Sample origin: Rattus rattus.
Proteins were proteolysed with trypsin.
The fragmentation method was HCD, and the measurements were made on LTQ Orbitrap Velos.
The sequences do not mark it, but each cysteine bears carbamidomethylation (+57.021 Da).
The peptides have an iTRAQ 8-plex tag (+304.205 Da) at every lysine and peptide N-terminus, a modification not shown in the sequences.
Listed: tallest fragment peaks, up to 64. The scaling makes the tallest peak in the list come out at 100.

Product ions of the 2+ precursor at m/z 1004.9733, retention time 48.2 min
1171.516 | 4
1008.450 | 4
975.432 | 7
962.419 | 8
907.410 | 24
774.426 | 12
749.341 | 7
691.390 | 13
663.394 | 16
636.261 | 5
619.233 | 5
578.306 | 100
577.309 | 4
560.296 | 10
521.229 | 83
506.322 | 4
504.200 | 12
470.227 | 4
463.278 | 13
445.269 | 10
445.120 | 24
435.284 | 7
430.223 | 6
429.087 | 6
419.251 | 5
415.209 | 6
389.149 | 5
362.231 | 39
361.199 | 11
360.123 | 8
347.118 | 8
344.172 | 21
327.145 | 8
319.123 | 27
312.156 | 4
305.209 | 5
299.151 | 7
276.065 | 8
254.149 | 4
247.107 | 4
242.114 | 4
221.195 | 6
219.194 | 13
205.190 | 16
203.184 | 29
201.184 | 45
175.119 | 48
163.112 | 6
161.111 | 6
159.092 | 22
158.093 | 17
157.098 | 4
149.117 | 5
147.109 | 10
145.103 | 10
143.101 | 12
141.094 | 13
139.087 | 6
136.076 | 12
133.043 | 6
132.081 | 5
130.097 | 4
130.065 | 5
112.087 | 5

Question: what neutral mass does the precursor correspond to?
2007.932 Da, the result of (m/z minus 1.00728) times 2.

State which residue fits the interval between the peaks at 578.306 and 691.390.
The separation is 113.084, consistent with leucine or isoleucine (L/I) at residue mass 113.084.

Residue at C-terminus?
Residue: arginine (R).

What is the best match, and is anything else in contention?
GTDIM(ox)YTGTLDCWR
Match probability: 0.99

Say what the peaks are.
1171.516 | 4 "y9"
1008.450 | 4 "y8"
975.432 | 7 "?"
962.419 | 8 "?"
907.410 | 24 "y7"
774.426 | 12 "b5-CH4SO"
749.341 | 7 "y5"
691.390 | 13 "b4"
663.394 | 16 "a4"
636.261 | 5 "y4"
619.233 | 5 "y4-NH3"
578.306 | 100 "b3"
577.309 | 4 "?"
560.296 | 10 "b3-H2O"
521.229 | 83 "y3"
506.322 | 4 "?"
504.200 | 12 "y3-NH3"
470.227 | 4 "?"
463.278 | 13 "b2"
445.269 | 10 "b2-H2O"
445.120 | 24 "?"
435.284 | 7 "a2"
430.223 | 6 "?"
429.087 | 6 "?"
419.251 | 5 "?"
415.209 | 6 "?"
389.149 | 5 "int. LDC"
362.231 | 39 "b1"
361.199 | 11 "y2"
360.123 | 8 "?"
347.118 | 8 "int. CW"
344.172 | 21 "y2-NH3"
327.145 | 8 "?"
319.123 | 27 "int. CW-CO"
312.156 | 4 "?"
305.209 | 5 "tag ion"
299.151 | 7 "?"
276.065 | 8 "int. DC"
254.149 | 4 "?"
247.107 | 4 "?"
242.114 | 4 "?"
221.195 | 6 "?"
219.194 | 13 "?"
205.190 | 16 "?"
203.184 | 29 "?"
201.184 | 45 "?"
175.119 | 48 "y1"
163.112 | 6 "?"
161.111 | 6 "?"
159.092 | 22 "imm(W)"
158.093 | 17 "y1-NH3"
157.098 | 4 "?"
149.117 | 5 "?"
147.109 | 10 "?"
145.103 | 10 "?"
143.101 | 12 "?"
141.094 | 13 "?"
139.087 | 6 "?"
136.076 | 12 "imm(Y)"
133.043 | 6 "imm(C(cam))"
132.081 | 5 "?"
130.097 | 4 "?"
130.065 | 5 "?"
112.087 | 5 "imm(R-NH3)"

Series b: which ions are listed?
b1, b2, b3 and b4.

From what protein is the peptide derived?
ADP/ATP translocase 2 (Slc25a5, Q09073, Rattus norvegicus), residues 246 to 259 (shared; other genes: 1).